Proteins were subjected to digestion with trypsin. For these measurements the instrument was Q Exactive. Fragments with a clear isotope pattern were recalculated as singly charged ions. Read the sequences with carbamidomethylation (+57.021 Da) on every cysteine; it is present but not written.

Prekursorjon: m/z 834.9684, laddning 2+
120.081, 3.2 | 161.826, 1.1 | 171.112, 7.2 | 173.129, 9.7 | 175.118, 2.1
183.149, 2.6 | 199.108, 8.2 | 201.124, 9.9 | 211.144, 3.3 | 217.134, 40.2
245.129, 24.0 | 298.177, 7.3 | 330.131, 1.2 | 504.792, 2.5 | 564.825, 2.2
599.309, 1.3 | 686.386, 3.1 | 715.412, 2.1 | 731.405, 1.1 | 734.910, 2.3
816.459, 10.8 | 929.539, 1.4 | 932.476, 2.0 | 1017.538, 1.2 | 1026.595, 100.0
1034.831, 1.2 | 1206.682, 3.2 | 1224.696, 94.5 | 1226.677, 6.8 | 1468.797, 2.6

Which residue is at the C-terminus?
R, that is, arginine.

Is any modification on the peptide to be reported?
No, none.

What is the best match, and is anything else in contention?
SLPFPTPLTLQLGER
Confidence in the match: secure, 99%

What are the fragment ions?
1026.60 is y9; 1224.70 is y11; 217.13 is internal-PF-CO; 245.13 is internal-PF; 816.46 is y7; 201.12 is b2; 173.13 is a2; 199.11 is internal-PT; 298.18 is b3; 171.11 is internal-LG; 211.14 is internal-LP; 120.08 is immonium F; 1206.68 is y11-H2O; 686.39 is y12^2+; 183.15 is internal-LP-CO; 504.79 is y9-H2O^2+; 734.91 is y13^2+; 715.41 is y6; 175.12 is y1; 929.54 is y8

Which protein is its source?
SET domain-containing protein (Tb09.211.1620, Q38DZ4), residues 1043 to 1057.

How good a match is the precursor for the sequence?
Using the theoretical m/z of 834.9696, one obtains an error of -1.4 ppm.